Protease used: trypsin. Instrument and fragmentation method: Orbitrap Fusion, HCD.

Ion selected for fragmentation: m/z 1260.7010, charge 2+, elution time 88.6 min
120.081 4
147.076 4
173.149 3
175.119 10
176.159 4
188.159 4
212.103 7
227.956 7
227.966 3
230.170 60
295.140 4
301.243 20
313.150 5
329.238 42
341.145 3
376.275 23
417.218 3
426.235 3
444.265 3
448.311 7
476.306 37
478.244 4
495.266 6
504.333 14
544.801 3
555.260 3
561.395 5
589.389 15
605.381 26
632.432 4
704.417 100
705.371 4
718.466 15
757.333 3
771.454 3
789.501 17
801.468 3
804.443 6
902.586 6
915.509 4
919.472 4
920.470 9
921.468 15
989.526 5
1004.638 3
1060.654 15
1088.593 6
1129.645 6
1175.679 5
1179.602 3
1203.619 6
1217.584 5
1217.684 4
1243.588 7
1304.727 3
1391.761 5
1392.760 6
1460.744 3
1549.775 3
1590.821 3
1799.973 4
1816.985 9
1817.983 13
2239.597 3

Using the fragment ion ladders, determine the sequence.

Charge 2+ and m/z 1260.7010 put the neutral mass of the precursor at 2519.387 Da.

y ions, from the C-terminus, starting at water plus a proton (19.018):
y1 376.275: +357.257 = K(+229.16)
y2 504.333: +128.058 = Q
y3 605.381: +101.048 = T
y4 718.466: +113.085 = L/I
y5 789.501: +71.035 = A
y6 902.586: +113.085 = L/I
y8 1060.654: +158.068 = a gap, perhaps A + S, or G + T
y9 1175.679: +115.025 = D
y10 1304.727: +129.048 = E
y11 1391.761: +87.034 = S
y ion 1816.985: +425.224 = a gap, not read here
The gap from the last y ion to the whole peptide (MH+) is 703.41, which corresponds to a gap, not read here

Take a proton (1.007) as the start and read the b series from the N-terminus:
b1 329.238: +328.231 = V with the terminal +229.16
b2 476.306: +147.068 = F
b3 589.389: +113.083 = L/I
b4 704.417: +115.028 = D
b5 801.468: +97.051 = P
b6 915.509: +114.041 = N
b8 1129.645: +214.136 = a gap, perhaps L/I + T
b ion 1460.744: +331.099 = a gap, not read here

What the steps support is [+229.1629]-VFLDPN[214.136]SED[158.068]LALTQK[+229.1629]; they leave the rest open. I and L are not distinguished.

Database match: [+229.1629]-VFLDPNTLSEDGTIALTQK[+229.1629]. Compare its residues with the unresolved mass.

The gap of 214.136 is TL, calculated 214.132.
The gap of 158.068 is GT, calculated 158.069.
Calculated mass 2519.389 Da; observed 2519.387 Da.

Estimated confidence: high, 99%
Peak identities: 120.081: imm(F) | 212.103: int(PN) | 230.170: cleaved tag | 295.140: int(PNT-H2O) | 301.243: a1+ | 313.150: int(PNT) | 329.238: b1+ | 376.275: y1+ | 426.235: int(PNTL) | 448.311: a2+ | 476.306: b2+ | 504.333: y2+ | 561.395: a3+ | 589.389: b3+ | 605.381: y3+ | 704.417: b4+ | 718.466: y4+ | 789.501: y5+ | 801.468: b5+ | 902.586: y6+ | 915.509: b6+ | 1060.654: y8+ | 1129.645: b8+ | 1175.679: y9+ | 1304.727: y10+ | 1391.761: y11+ | 1392.760: y11+ iso1 | 1460.744: b11+ | 1816.985: y15+ | 1817.983: y15+ iso1